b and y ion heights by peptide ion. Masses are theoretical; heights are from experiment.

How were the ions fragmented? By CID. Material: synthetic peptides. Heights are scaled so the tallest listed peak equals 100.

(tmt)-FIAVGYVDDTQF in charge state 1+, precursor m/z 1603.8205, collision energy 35
490.323 15 b2
561.360 34 b3
660.428 46 b4
717.450 25 b5
880.513 47 b6
944.400 2 y8
979.581 46 b7
1043.468 3 y9
1094.608 71 b8
1114.505 3 y10
1209.635 100 b9
1227.589 4 y11
1310.683 29 b10
1438.742 70 b11

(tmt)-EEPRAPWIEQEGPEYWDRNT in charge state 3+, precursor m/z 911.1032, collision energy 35
359.213 45 b1
371.208 9 b4²⁺
390.210 18 y3
488.255 50 b2
492.215 5 y7²⁺
505.237 5 y4
540.741 14 y8²⁺
548.293 9 b7²⁺
569.252 5 y9²⁺
585.308 9 b3
604.835 50 b8²⁺
633.773 18 y10²⁺
669.356 68 b9²⁺
691.316 18 y5
697.802 9 y11²⁺
733.385 95 b10²⁺
741.409 18 b4
762.323 50 y12²⁺
797.907 82 b11²⁺
812.446 32 b5
818.866 23 y13²⁺
826.418 36 b12²⁺
854.379 100 y6
874.944 59 b13²⁺
939.465 41 b14²⁺
983.422 18 y7
995.950 9 y16²⁺
1020.997 32 b15²⁺
1074.001 14 y17²⁺
1080.474 27 y8
1095.578 18 b7
1114.036 41 b16²⁺
1122.527 82 y18²⁺
1137.496 50 y9
1171.550 91 b17²⁺
1187.048 86 y19²⁺
1208.662 36 b8
1249.601 9 b18²⁺
1266.539 36 y10
1337.705 14 b9
1394.597 18 y11
1465.764 9 b10
1523.640 9 y12
1651.828 5 b12

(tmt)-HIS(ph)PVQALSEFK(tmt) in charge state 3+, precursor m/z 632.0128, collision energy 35
367.229 2 b1
370.213 1 y4²⁺
376.276 42 y1
422.220 6 b5²⁺
426.755 1 y5²⁺
462.274 3 y6²⁺
480.313 4 b2
486.249 33 b6²⁺
521.768 100 b7²⁺
523.344 78 y2
526.303 9 y7²⁺
575.837 1 y8²⁺
578.310 90 b8²⁺
621.826 8 b9²⁺
624.363 2 y9²⁺
647.312 1 b3
652.387 35 y3
686.347 63 b10²⁺
707.863 2 y10²⁺
739.419 82 y4
759.881 46 b11²⁺
843.433 16 b5
852.503 14 y5
923.540 12 y6
971.491 5 b6
1042.528 3 b7
1051.599 2 y7
1155.612 2 b8

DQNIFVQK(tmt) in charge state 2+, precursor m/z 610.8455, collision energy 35
244.093 14 b2
358.136 14 b3
376.276 93 y1
471.220 50 b4
489.303 14 y6²⁺
504.334 50 y2
603.403 57 y3
618.288 7 b5
717.357 36 b6
750.471 100 y4
845.415 21 b7
977.598 7 y6

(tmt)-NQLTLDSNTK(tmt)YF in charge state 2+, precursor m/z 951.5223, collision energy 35
344.213 10 b1
472.272 23 b2
585.356 22 b3
659.348 2 y9²⁺
686.407 32 y3
715.890 73 y10²⁺
779.919 5 y11²⁺
787.455 84 y4
799.488 13 b5
868.983 82 b11²⁺
901.498 15 y5
914.514 100 b6
988.530 93 y6
1001.547 7 b7
1103.557 28 y7
1115.589 6 b8
1216.641 25 y8
1317.689 28 y9
1430.773 13 y10
1558.831 5 y11

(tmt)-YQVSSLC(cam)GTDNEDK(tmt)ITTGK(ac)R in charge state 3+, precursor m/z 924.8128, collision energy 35
345.224 5 y2
393.234 8 b1
402.246 3 y3
503.294 4 y4
521.292 14 b2
537.845 84 y7²⁺
595.359 29 y8²⁺
604.341 9 y5
620.361 11 b3
659.880 2 y9²⁺
707.393 5 b4
717.425 100 y6
774.415 11 y11²⁺
794.425 7 b5
853.450 12 y13²⁺
907.509 25 b6
990.007 6 y15²⁺
1028.506 5 b14²⁺
1033.523 11 y16²⁺
1074.683 9 y7
1077.039 8 y17²⁺
1124.561 6 b8
1126.573 27 y18²⁺
1189.710 5 y8
1190.602 7 y19²⁺
1225.608 3 b9
1299.660 34 b19²⁺
1340.635 30 b10
1432.796 4 y10
1454.678 2 b11
1547.823 1 y11
1583.721 1 b12
1648.870 1 y12
1698.748 13 b13
1705.892 1 y13

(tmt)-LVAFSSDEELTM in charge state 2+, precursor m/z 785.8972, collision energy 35
251.106 12 y2
343.254 4 b1
442.323 12 b2
513.360 12 b3
622.275 8 y5
660.428 100 b4
737.302 17 y6
747.460 17 b5
824.334 4 y7
834.492 8 b6
911.366 8 y8
949.519 8 b7
1058.435 8 y9
1078.562 12 b8
1129.472 8 y10
1207.604 42 b9
1320.688 46 b10

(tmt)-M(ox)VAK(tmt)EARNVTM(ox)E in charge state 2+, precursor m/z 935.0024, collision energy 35
737.434 50 b9²⁺
787.958 50 b10²⁺
836.393 100 y7
861.476 100 b11²⁺
1033.612 50 b5

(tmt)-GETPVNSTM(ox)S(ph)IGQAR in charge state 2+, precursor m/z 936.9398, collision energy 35
287.192 3 b1
374.215 7 y3
416.234 19 b2
429.681 2 y7²⁺
431.236 26 y4
480.204 2 y8²⁺
517.282 27 b3
523.720 2 y9²⁺
544.320 39 y5
580.742 3 y10²⁺
614.335 7 b4
630.276 5 y11²⁺
678.802 5 y12²⁺
711.319 9 y6
713.403 21 b5
729.326 10 y13²⁺
793.848 13 y14²⁺
827.446 28 b6
858.354 27 y7
914.478 100 b7
959.402 6 y8
1015.526 9 b8
1046.434 10 y9
1160.477 11 y10
1162.561 8 b9
1259.545 10 y11
1329.560 2 b10
1356.598 15 y12
1442.644 2 b11
1457.645 5 y13
1499.665 4 b12
1627.724 3 b13
1698.761 10 b14

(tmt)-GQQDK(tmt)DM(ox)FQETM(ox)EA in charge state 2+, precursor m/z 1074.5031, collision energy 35
658.336 100 b4
776.895 43 b9²⁺
841.416 57 b10²⁺
891.940 29 b11²⁺
965.458 29 b12²⁺
1015.594 29 b5
1018.386 14 y8
1029.979 43 b13²⁺
1130.621 100 b6
1490.670 29 y10

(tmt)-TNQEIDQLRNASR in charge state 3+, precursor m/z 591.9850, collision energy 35
175.119 2 y1
262.151 2 y2
331.218 1 b1
333.188 2 y3
358.712 1 y6²⁺
422.741 100 y7²⁺
445.261 6 b2
447.231 8 y4
480.254 3 y8²⁺
536.797 35 y9²⁺
573.319 42 b3
601.318 2 y10²⁺
664.362 5 b9²⁺
665.347 2 y11²⁺
702.362 33 b4
716.416 1 y6
721.383 5 b10²⁺
722.369 10 y12²⁺
756.902 7 b11²⁺
800.418 25 b12²⁺
815.446 7 b5
844.475 3 y7
930.473 41 b6
1058.532 2 b7

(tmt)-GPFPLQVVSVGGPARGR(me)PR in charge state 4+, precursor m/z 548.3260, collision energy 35
272.172 1 y2
375.220 1 y11³⁺
384.244 1 b2
408.242 13 y12³⁺
412.254 2 y7²⁺
440.765 8 y8²⁺
441.265 22 y13³⁺
469.276 50 y9²⁺
483.951 19 y14³⁺
499.310 56 y4
518.810 36 y10²⁺
531.313 91 b3
553.997 8 y16³⁺
562.326 100 y11²⁺
603.020 8 y17³⁺
611.860 99 y12²⁺
661.394 73 y13²⁺
725.423 87 y14²⁺
726.448 10 y6
741.450 28 b5
781.966 10 y15²⁺
830.492 1 y16²⁺
869.508 37 b6
968.577 10 b7